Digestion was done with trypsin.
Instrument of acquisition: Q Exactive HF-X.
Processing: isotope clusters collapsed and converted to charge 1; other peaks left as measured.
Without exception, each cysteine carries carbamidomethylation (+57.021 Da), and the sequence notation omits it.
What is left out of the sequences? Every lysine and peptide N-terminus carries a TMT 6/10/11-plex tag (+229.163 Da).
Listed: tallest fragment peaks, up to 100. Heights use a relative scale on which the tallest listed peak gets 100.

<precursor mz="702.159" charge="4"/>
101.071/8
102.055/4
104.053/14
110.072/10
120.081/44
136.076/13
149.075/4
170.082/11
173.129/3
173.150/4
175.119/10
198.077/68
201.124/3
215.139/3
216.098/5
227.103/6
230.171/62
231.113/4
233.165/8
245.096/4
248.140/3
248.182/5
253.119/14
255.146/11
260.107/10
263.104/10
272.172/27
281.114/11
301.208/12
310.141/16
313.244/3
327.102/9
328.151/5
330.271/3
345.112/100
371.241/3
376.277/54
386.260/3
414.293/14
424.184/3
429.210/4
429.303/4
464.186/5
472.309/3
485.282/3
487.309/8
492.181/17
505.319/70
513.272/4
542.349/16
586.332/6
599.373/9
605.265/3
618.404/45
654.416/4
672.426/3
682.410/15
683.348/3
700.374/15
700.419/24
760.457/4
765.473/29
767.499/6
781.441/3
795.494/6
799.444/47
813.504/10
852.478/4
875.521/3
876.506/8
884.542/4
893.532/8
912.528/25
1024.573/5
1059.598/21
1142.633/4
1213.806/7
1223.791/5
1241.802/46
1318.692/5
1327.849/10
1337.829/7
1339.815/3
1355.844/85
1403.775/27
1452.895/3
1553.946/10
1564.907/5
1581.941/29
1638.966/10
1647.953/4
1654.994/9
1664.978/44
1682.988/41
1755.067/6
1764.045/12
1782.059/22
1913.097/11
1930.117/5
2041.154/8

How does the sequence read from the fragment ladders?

The precursor, m/z 702.159 with charge state 4+, has neutral mass 2804.607 Da.

From the C-terminus, the y series, with water plus one proton (19.018) as its origin:
y1 376.277: +357.259 = K(+229.16)
y2 505.319: +129.042 = E
y3 618.404: +113.085 = L/I
y4 765.473: +147.069 = F
y5 893.532: +128.059 = Q
y6 1024.573: +131.041 = M
The last y ion falls 1781.04 short of MH+, which corresponds to an unread stretch

b ladder, starting at 1.007 for a proton, read from the N-terminus:
b1 301.208: +300.201 = A with the terminal +229.16
b2 414.293: +113.085 = L/I
b3 542.349: +128.056 = Q
b4 599.373: +57.024 = G
b5 700.419: +101.046 = T
b6 813.504: +113.085 = L/I
b7 884.542: +71.038 = A
b8 1241.802: +357.260 = K(+229.16)
b9 1355.844: +114.042 = N
b10 1452.895: +97.051 = P
b11 1581.941: +129.046 = E
b12 1682.988: +101.047 = T
b13 1782.059: +99.071 = V
b14 1913.097: +131.038 = M
b15 2041.154: +128.057 = Q

ALQGTIAKNPETVMQFLEK, calculated mass 2804.608 Da, is the peptide that was matched. The mass differences alone cannot distinguish L from I.

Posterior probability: 99%
Peak annotations:
y1: 376.277
y2: 505.319
y3: 618.404
y4: 765.473
y5: 893.532
y6: 1024.573
b1: 301.208
b2: 414.293
b3: 542.349
b4: 599.373
b5: 700.419
b6: 813.504
b7: 884.542
b8: 1241.802
b9: 1355.844
b10: 1452.895
b11: 1581.941
b12: 1682.988
b13: 1782.059
b14: 1913.097
b15: 2041.154
y2-H2O: 487.309
y5-H2O: 875.521
y5-NH3: 876.506
b5-H2O: 682.410
b6-H2O: 795.494
b8-H2O: 1223.791
b9-H2O: 1337.829
b11-NH3: 1564.907
b12-H2O: 1664.978
b13-H2O: 1764.045
a5: 672.426
a8: 1213.806
a9: 1327.849
a11: 1553.946
a12: 1654.994
TV-CO internal: 173.129
TV internal: 201.124
TI internal: 215.139
PE internal: 227.103
MQ internal: 260.107
PET-H2O internal: 310.141
PET internal: 328.151
AK internal: 429.303
KN internal: 472.309
Q immonium: 101.071
E immonium: 102.055
M immonium: 104.053
F immonium: 120.081
cleaved tag: 230.171